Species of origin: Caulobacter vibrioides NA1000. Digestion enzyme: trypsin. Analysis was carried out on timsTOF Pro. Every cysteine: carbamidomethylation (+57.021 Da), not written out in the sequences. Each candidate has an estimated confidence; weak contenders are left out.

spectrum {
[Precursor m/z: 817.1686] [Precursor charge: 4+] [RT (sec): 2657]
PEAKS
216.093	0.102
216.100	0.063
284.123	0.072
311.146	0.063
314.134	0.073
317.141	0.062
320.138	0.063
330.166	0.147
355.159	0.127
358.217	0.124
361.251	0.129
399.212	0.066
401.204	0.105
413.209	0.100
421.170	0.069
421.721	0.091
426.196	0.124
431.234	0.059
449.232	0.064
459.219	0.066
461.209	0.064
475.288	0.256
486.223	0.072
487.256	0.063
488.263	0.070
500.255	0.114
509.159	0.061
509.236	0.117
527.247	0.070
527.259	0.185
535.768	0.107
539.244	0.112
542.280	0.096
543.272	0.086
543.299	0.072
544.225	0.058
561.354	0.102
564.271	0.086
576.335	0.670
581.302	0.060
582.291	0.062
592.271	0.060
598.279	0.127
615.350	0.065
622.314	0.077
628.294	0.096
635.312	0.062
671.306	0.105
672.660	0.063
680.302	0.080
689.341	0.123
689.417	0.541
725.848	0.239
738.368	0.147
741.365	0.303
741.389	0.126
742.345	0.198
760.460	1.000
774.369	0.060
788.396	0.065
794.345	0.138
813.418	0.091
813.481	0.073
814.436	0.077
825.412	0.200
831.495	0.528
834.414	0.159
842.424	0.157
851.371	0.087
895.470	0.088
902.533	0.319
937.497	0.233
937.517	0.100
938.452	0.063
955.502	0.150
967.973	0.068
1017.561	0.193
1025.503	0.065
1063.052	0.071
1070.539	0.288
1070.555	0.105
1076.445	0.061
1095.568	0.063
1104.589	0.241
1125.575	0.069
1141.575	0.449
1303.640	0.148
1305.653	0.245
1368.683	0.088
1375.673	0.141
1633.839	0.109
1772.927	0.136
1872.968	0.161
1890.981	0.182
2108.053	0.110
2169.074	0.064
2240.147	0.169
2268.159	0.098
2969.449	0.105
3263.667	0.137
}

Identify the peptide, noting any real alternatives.
APDAATTLTLDAYATQTQTGGLSDAAALTNTLK, confident, 98%

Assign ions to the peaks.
[(216.10, "internal TN"), (284.12, "b3"), (330.17, "internal TLD"), (355.16, "b4"), (401.20, "internal TLDA"), (421.17, "internal DAYA"), (426.20, "b5"), (459.22, "internal TQTQ"), (475.29, "y4"), (509.24, "b6-H2O"), (527.25, "b6"), (576.34, "y5"), (628.29, "b7"), (689.42, "y6"), (760.46, "y7"), (813.48, "y8-H2O"), (814.44, "a9"), (831.50, "y8"), (842.42, "b9"), (895.47, "y18 2+"), (902.53, "y9"), (937.50, "b10-H2O"), (955.50, "b10"), (1017.56, "y10"), (1063.05, "y21 2+"), (1070.54, "b11"), (1104.59, "y11"), (1141.58, "b12"), (1375.67, "b14"), (1872.97, "y19-H2O"), (1890.98, "y19"), (2108.05, "y21-NH3")]